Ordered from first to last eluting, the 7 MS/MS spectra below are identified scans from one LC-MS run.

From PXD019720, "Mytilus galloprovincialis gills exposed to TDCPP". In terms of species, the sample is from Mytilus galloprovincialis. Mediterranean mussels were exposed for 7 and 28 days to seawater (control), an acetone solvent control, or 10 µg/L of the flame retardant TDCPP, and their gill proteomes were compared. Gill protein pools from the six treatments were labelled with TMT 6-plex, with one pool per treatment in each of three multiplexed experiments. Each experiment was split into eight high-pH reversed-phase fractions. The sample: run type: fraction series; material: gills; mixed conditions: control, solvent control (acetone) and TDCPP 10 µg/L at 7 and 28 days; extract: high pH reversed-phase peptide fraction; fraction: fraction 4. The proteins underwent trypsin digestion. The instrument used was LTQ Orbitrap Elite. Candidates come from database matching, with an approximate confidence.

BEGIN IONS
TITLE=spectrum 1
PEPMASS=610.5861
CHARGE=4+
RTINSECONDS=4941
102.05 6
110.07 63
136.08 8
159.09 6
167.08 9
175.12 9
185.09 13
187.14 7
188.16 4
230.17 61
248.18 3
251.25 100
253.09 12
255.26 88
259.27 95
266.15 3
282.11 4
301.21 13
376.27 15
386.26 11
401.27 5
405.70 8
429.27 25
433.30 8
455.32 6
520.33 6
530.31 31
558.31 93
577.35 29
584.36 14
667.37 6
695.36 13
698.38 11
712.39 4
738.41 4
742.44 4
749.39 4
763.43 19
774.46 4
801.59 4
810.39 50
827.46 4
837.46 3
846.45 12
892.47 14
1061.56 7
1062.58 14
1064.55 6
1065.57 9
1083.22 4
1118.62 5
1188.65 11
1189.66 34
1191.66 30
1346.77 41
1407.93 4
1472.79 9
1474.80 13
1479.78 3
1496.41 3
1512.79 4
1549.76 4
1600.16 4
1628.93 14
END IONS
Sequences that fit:
1. (+229.16)-AQEHDPSVPK(+229.16)EWGSGK(+229.16) (99%)
Modifications: a TMT 6/10/11-plex tag on the N-terminus, a TMT 6/10/11-plex tag on K10 and a TMT 6/10/11-plex tag on K16
Bond coverage: 12 of 15
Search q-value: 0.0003
Order not fixed by the main ion series: P6-V8, P9-K10
What each peak is:
102.05: Imm-E
110.07: Imm-H
159.09: Imm-W
230.17: tag ion
301.21: b(1)
376.27: y(1)
401.27: a(2)
405.70: b(5) 2+
429.27: b(2)
433.30: y(2)
520.33: y(3)
530.31: a(3)
558.31: b(3)
577.35: y(4)
584.36: internal-PK(+229.16)E
667.37: a(4)
695.36: b(4)
763.43: y(5)
810.39: b(5)
827.46: internal-PK(+229.16)EWG
892.47: y(6)
1061.56: y(15)-NH3 2+
1346.77: y(8)

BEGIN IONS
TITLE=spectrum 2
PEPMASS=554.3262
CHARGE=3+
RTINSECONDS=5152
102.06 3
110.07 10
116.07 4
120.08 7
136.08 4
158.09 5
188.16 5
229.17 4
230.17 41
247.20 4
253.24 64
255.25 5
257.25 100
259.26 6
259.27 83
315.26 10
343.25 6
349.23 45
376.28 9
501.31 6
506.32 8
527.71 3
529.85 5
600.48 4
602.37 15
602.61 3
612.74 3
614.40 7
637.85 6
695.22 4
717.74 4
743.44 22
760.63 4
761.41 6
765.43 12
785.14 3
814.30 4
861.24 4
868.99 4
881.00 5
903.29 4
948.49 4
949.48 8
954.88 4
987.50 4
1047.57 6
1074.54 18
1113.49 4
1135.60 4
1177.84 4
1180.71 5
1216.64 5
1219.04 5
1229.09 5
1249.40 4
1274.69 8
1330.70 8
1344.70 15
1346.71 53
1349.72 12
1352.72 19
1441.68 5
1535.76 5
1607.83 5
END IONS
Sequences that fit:
1. (+229.16)-K(+229.16)SEDEINVLR (90%)
Modifications: a TMT 6/10/11-plex tag on the N-terminus and a TMT 6/10/11-plex tag on K1
Bond coverage: 6 of 9
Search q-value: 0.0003
Order not fixed by the main ion series: E3-D4, V8-R10
What each peak is:
102.06: Imm-E
158.09: y(1)-NH3
230.17: tag ion
501.31: y(4)
614.40: y(5)
637.85: b(7) 2+
743.44: y(6)
987.50: y(8)
1047.57: b(5)
1074.54: y(9)
1274.69: b(7)

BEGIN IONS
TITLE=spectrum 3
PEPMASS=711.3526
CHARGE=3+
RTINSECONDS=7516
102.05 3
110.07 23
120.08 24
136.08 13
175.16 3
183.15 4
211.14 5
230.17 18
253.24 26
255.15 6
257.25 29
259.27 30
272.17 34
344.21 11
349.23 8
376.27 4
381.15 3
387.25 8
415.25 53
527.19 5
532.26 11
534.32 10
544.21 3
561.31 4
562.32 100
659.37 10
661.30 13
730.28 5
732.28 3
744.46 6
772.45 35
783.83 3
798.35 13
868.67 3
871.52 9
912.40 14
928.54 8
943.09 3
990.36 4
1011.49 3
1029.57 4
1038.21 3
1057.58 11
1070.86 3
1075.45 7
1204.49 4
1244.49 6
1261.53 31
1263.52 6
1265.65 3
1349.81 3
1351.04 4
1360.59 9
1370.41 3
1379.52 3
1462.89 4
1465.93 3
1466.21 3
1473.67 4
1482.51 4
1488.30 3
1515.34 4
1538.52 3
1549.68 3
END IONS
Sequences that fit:
1. (+229.16)-NAFPLVGEYNHEMEPR (99%)
Modifications: a TMT 6/10/11-plex tag on the N-terminus
Bond coverage: 13 of 15
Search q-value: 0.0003
Taxon: Mytilus galloprovincialis
Order not fixed by the main ion series: M13-E14, P15-R16
What each peak is:
102.05: Imm-E
110.07: Imm-H
120.08: Imm-F
136.08: Imm-Y
183.15: internal-PL-CO
211.14: internal-PL
230.17: tag ion
255.15: y(2)-NH3
272.17: y(2)
344.21: b(1)
381.15: internal-NHE
387.25: a(2)
415.25: b(2)
527.19: internal-HEME
532.26: y(4)
534.32: a(3)
544.21: internal-EYNH
562.32: b(3)
659.37: b(4)
661.30: y(5)
744.46: a(5)
772.45: b(5)
798.35: y(6)
871.52: b(6)
912.40: y(7)
928.54: b(7)
1057.58: b(8)
1075.45: y(8)
1204.49: y(9)
1244.49: y(10)-NH3
1261.53: y(10)
1360.59: y(11)
1473.67: y(12)

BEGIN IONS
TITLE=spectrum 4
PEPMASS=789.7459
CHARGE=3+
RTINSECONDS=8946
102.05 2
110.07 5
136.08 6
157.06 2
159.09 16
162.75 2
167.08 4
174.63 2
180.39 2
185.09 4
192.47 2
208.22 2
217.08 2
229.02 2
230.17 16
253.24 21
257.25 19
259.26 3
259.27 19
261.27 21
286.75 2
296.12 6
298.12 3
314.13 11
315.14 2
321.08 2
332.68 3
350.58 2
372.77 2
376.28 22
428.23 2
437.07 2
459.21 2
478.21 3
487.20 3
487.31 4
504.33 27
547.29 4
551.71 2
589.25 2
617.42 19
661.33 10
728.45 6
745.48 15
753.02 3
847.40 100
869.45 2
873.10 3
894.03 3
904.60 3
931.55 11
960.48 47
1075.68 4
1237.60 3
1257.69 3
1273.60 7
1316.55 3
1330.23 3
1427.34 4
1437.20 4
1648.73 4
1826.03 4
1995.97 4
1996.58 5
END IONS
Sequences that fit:
1. (+229.16)-SETNADLPSEYWQIQK(+229.16) (99%)
Modifications: a TMT 6/10/11-plex tag on the N-terminus and a TMT 6/10/11-plex tag on K16
Bond coverage: 9 of 15
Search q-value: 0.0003
Order not fixed by the main ion series: S1-T3, A5-D6, P8-Y11
What each peak is:
102.05: Imm-E
136.08: Imm-Y
159.09: Imm-W
167.08: internal-PS-H2O
185.09: internal-PS
217.08: internal-SE
230.17: tag ion
296.12: internal-PSE-H2O
314.13: internal-PSE
315.14: internal-WQ
376.28: y(1)
428.23: internal-WQI
478.21: internal-YWQ
487.31: y(2)-NH3
504.33: y(2)
547.29: b(3)
617.42: y(3)
661.33: b(4)
728.45: y(4)-NH3
745.48: y(4)
847.40: b(6)
931.55: y(5)
960.48: b(7)

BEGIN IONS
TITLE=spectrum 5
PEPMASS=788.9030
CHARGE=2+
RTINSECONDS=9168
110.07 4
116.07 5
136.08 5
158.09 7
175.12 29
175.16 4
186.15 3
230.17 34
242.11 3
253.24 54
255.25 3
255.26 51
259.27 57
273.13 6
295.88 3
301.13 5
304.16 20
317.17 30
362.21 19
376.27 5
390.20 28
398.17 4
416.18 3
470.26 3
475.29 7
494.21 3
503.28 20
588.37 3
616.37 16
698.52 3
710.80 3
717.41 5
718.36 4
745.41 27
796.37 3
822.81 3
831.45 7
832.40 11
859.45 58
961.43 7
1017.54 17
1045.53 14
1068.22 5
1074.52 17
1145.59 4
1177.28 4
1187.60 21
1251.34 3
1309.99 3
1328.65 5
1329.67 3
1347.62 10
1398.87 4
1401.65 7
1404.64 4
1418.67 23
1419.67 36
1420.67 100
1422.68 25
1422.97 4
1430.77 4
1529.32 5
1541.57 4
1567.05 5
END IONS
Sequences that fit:
1. (+229.16)-C(+57.02)LLENWVEER (99%)
Modifications: a TMT 6/10/11-plex tag on the N-terminus and carbamidomethylation on C1
Bond coverage: 8 of 9
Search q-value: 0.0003
Taxon: Mytilus galloprovincialis
Order not fixed by the main ion series: V7-E8
What each peak is:
158.09: y(1)-NH3
175.12: y(1)
230.17: tag ion
304.16: y(2)
362.21: a(1)
390.20: b(1)
416.18: y(3)-NH3
470.26: internal-LLEN
475.29: a(2)
503.28: b(2)
588.37: a(3)
616.37: b(3)
717.41: a(4)
718.36: y(5)
745.41: b(4)
831.45: a(5)
832.40: y(6)
859.45: b(5)
961.43: y(7)
1017.54: a(6)
1045.53: b(6)
1074.52: y(8)
1187.60: y(9)

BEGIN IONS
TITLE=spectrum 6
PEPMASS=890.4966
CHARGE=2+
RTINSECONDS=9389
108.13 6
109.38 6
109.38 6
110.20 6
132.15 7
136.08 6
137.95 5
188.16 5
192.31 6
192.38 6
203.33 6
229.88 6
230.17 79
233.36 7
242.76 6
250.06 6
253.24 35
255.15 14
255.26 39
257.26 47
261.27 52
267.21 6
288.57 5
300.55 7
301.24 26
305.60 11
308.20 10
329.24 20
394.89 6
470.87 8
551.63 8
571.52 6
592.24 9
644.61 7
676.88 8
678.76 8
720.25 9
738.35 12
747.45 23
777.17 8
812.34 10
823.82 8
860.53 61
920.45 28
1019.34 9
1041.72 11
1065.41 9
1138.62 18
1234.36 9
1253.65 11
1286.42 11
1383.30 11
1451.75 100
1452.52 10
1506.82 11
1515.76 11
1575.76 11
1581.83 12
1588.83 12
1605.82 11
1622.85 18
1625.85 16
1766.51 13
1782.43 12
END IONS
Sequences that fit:
1. (+229.16)-VPTDYDLPPLPAPR (90%)
Modifications: a TMT 6/10/11-plex tag on the N-terminus
Bond coverage: 5 of 13
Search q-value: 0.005
Taxon: Mytilus galloprovincialis
Order not fixed by the main ion series: P2-T3, Y5-D6, P8-R14
What each peak is:
136.08: Imm-Y
230.17: tag ion
255.15: y(2)-NH3
301.24: a(1)
308.20: internal-LPP
329.24: b(1)
747.45: y(7)
860.53: y(8)
920.45: b(6)
1138.62: y(10)
1253.65: y(11)
1451.75: y(13)

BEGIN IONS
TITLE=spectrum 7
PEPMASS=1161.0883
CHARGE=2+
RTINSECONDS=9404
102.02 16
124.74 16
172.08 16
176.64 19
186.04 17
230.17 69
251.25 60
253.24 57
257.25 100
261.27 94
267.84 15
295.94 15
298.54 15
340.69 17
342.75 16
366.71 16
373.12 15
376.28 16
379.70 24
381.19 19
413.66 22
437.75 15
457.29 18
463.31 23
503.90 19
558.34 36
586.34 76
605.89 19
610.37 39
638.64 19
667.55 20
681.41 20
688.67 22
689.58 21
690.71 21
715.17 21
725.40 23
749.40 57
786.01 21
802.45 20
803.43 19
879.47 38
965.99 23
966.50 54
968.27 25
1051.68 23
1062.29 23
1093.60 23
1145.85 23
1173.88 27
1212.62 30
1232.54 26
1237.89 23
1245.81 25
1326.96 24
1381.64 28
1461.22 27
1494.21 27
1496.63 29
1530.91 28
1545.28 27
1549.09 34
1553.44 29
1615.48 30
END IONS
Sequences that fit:
1. (+229.16)-INEYIAGSYDSPGDFSK(+229.16) (99%)
Modifications: a TMT 6/10/11-plex tag on the N-terminus and a TMT 6/10/11-plex tag on K17
Bond coverage: 9 of 16
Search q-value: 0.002
Taxon: Mytilus galloprovincialis
Order not fixed by the main ion series: I1-N2, I5-D10, P12-G13
What each peak is:
230.17: tag ion
376.28: y(1)
457.29: b(2)
463.31: y(2)
558.34: a(3)
586.34: b(3)
610.37: y(3)
725.40: y(4)
749.40: b(4)
879.47: y(6)
966.50: y(7)